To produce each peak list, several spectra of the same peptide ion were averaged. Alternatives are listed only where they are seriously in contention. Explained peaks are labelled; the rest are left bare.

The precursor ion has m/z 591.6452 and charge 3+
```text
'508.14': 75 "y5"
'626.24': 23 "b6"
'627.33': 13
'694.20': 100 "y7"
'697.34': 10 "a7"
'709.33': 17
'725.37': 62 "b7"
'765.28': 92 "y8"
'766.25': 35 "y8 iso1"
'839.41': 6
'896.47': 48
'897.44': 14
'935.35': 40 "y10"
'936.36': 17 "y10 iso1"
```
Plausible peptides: {"SVDKPVVIGLAADSGC[Carbamidomethyl]GK": "90%"}
Mods: carbamidomethylation on C16
Explained intensity: 82%
Bonds covered: 6 of 17
Stretches of unproven order: S1-V6, G9-L10, A12-D13, S14-K18

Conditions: The sample under study is from Zea mays. Spectra were acquired by HCD fragmentation. Fragments were measured at unit resolution, so match them within 0.5 m/z.